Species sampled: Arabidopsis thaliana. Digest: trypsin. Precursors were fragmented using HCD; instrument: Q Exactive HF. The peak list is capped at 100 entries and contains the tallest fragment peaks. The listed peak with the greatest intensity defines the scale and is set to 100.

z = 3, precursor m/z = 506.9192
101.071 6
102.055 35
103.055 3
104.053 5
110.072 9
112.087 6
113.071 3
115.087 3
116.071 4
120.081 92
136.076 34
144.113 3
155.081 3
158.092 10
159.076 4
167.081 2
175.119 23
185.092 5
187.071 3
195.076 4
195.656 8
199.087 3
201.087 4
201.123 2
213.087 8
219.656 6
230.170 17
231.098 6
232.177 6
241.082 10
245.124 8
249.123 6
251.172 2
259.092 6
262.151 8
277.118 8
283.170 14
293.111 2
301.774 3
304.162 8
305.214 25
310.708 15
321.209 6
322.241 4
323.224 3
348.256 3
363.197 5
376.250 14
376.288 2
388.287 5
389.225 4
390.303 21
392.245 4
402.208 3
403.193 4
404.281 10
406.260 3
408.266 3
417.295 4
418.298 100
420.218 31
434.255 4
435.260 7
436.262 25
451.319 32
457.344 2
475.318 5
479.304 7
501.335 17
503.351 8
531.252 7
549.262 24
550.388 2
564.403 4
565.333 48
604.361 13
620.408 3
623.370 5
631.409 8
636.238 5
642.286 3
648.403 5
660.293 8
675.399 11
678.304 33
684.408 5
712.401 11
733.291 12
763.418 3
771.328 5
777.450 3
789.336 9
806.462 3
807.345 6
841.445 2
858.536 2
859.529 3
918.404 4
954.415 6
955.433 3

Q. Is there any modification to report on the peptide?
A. Yes, it is modified: a TMTpro tag on the N-terminus and oxidation on M2.

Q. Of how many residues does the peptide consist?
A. 10 amino acid residues.

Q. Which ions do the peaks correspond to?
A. 175.119: y_1 +R; 262.151: y_2 +S; 363.197: y_3 +T; 420.218: y_4 +G; 549.262: y_5 +E; 678.304: y_6 +E; 807.345: y_7 +E; 954.415: y_8 +F; 418.298: b_1 +[TMTpro]-I; 565.333: b_2 +M[Oxidation]; 712.401: b_3 +F; 841.445: b_4 +E; 158.092: y_1-NH3; 245.124: y_2-NH3; 402.208: y_4-H2O; 403.193: y_4-NH3; 531.252: y_5-H2O; 660.293: y_6-H2O; 789.336: y_7-H2O; 501.335: b_2-CH4SO; 648.403: b_3-CH4SO; 777.450: b_4-CH4SO; 390.303: a_1; 684.408: a_3; 159.076: internal-GT; 187.071: internal-EG; 231.098: internal-EE-CO; 241.082: internal-EE-H2O; 249.123: internal-FE-CO; 259.092: internal-EE; 277.118: internal-FE; 102.055: E immonium; 104.053: M immonium; 112.087: R-NH3 immonium; 120.081: F immonium; 305.214: cleaved tag

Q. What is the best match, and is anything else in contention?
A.
- [TMTpro]-IM[Oxidation]FEEEGTSR - confident

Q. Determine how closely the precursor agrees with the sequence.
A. Theoretical m/z 506.9192; mass error +0.1 ppm.